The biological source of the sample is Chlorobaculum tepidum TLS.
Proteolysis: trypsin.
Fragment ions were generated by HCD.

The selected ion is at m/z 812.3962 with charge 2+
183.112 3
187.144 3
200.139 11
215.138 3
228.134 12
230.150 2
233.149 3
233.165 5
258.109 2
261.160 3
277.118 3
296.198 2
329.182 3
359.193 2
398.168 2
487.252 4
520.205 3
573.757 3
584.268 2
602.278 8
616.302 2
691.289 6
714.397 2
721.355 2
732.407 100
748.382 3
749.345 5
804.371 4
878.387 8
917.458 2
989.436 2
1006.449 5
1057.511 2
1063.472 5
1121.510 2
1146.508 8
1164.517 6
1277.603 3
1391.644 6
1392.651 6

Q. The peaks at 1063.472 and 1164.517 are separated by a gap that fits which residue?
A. That is a gap of 101.045, so it matches threonine (T) (residue mass 101.048).

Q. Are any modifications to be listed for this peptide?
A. No.

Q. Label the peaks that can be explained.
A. 233.15 -> y2 +IT, 230.15 -> b2 +KT, 359.19 -> b3 +E, 487.25 -> b5 +GA, 602.28 -> b6 +D, 749.35 -> b7 +F, 878.39 -> b8 +E, 1006.45 -> b9 +Q, 1063.47 -> b10 +G, 1164.52 -> b11 +T, 1277.60 -> b12 +L, 1391.64 -> b13 +N, 215.14 -> y2-H2O, 329.18 -> y3-H2O, 584.27 -> b6-H2O, 1146.51 -> b11-H2O, 573.76 -> b11-H2O(2+), 721.36 -> a7, 258.11 -> internal EGA, 520.21 -> internal DFEQ, 1392.65 -> b13+i

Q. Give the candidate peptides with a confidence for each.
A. KTEGADFEQGTLNIT 0.99

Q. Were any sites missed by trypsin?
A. Missed sites: 1, after K1.

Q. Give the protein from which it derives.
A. arsenite-transporting ATPase (CT1939, Q8KB52), residues 367 to 381.

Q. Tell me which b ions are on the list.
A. b2, b3, b5, b6, b7, b8, b9, b10, b11, b12 and b13.